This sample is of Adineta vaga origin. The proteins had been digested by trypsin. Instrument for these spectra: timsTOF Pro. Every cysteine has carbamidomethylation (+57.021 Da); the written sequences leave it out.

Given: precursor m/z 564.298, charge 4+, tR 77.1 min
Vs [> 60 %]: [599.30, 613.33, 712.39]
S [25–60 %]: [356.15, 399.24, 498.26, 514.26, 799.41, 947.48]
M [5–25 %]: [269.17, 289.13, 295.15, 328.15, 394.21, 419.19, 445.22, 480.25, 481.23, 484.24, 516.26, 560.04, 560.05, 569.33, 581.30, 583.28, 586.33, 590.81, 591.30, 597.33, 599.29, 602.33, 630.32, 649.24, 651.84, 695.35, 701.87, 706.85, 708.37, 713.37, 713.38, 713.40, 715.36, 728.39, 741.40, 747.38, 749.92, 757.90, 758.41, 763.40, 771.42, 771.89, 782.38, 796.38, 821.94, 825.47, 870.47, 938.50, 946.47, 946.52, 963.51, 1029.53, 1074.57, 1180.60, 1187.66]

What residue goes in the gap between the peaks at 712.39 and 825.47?
Peak-to-peak difference 113.08; matches leucine or isoleucine (L/I), residue mass 113.08.

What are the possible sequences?
REIDVWFKPEEILTWHR (prob. 0.99)

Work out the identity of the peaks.
mz,ion
295.15,y2-NH3+
356.15,int PEE
394.21,y9+++
399.24,b3+
480.25,y3-H2O+
481.23,y3-NH3+
484.24,int KPEE
498.26,y3+
514.26,b4+
560.04,parent-NH3++++
581.30,y4-H2O+
590.81,y9++
599.30,y4+
613.33,b5+
695.35,y5-NH3+
706.85,b11-NH3++
712.39,y5+
715.36,b11++
728.39,y11++
771.42,a6+
782.38,b6-NH3+
799.41,b6+
825.47,y6+
946.47,b7+
1074.57,b8+
1180.60,y9+

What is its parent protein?
Nucleoside diphosphate kinase (EDS130_LOCUS18344, A0A814LTX5, Adineta ricciae), residues 129 to 145; number of other genes with the same peptide: 1.

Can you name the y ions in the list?
y3, y4, y5, y6, y9 and y11.